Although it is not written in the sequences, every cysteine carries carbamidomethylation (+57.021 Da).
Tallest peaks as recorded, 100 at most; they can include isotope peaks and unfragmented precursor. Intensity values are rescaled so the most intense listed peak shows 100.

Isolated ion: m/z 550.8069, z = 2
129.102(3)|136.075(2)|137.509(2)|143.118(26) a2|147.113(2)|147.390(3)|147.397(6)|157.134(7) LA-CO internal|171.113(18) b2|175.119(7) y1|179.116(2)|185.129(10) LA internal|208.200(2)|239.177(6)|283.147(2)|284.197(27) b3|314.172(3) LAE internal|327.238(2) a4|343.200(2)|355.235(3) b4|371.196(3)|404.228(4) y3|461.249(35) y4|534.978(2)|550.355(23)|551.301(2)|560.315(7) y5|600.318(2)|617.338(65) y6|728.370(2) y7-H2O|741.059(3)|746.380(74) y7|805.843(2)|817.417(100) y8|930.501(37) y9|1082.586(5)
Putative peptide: GILAEGVGTQR (0.99)
PTMs: none
Formula: C46H81N15O16
Theoretical neutral mass: 1099.5986 Da
Share of listed intensity explained: 85%
Source protein: Uncharacterized protein LOC113505490 (LOC113505490, A0A7E5WV35)
Protein's organism: Trichoplusia ni
Observed mass: 1099.599 Da

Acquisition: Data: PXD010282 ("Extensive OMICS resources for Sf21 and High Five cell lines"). The study's record names Spodoptera frugiperda and Trichoplusia ni. Sample conditions: strain: High Five; material: cells; extract: tryptic peptides, high pH reversed-phase prefractionated; method: MaxQuant Andromeda peak list, HCD FTMS. Enzyme used for proteolysis: trypsin. Fragment peaks have been charge-reduced to 1+ wherever their charge could be determined.